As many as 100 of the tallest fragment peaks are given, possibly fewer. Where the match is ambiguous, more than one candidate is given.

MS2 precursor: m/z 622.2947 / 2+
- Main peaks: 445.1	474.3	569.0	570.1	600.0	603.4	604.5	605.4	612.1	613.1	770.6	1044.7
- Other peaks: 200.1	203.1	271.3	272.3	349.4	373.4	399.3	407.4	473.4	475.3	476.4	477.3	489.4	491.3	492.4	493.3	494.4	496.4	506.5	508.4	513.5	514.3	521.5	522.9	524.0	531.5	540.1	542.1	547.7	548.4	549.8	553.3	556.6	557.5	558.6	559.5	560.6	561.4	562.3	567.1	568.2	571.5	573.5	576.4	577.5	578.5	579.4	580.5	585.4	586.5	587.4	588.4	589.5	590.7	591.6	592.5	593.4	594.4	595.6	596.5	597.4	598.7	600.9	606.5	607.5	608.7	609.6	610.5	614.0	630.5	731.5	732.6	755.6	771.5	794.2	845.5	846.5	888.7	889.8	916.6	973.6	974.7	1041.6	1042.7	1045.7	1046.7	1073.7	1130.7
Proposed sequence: AQAGANTRPC[+71.0371]PS (75%)
Interpreted peaks: 200.1 [b2]; 203.1 [y2]; 271.3 [b3]; 399.3 [b5]; 474.3 [y4]; 475.3 [y4 M+1]; 496.4 [b6-NH3]; 513.5 [b6]; 522.9 [y10++]; 596.5 [b7-H2O]; 613.1 [p-H2O++]; 630.5 [y5]; 731.5 [y6]; 732.6 [y6 M+1]; 770.6 [b8]; 771.5 [b8 M+1]; 845.5 [y7]; 846.5 [y7 M+1]; 916.6 [y8]; 973.6 [y9]; 974.7 [y9 M+1]; 1041.6 [b10]; 1042.7 [b10 M+1]; 1044.7 [y10]; 1045.7 [y10 M+1]

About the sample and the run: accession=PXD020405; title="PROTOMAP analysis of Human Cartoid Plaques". Sample from Homo sapiens. Experimental condition: material: carotid atherosclerotic plaque tissue; clinical group: carotid atherosclerosis; method: SDS-PAGE in-gel tryptic digest, label-free LC-MS/MS; fraction: gel band 2. Enzyme: trypsin. The fragments were produced by CID. Low-resolution MS/MS; allow 0.5 m/z on fragment masses.